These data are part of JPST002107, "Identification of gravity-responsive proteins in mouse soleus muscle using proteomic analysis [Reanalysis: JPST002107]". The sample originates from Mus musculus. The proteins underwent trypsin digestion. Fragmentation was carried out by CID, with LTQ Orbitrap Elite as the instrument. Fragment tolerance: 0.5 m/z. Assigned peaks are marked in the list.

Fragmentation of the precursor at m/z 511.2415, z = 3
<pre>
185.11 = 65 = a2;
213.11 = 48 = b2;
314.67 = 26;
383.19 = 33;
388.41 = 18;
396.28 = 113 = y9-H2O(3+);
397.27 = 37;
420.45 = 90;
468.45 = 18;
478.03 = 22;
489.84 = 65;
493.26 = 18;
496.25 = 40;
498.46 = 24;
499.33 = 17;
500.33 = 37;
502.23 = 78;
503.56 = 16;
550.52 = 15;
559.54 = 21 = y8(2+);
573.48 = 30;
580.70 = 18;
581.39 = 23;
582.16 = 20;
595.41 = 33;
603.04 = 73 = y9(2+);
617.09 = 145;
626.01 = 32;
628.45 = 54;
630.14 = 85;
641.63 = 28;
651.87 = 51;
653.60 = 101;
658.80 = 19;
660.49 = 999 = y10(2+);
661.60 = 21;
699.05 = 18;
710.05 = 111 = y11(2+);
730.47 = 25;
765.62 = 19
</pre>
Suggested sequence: LVDSKNFDDYM[Carbamidomethyl]K, probability 0.15 / LVDSK[Carbamidomethyl]NFDDYMK, probability 0.15
Too few site-determining ions to place the modification firmly.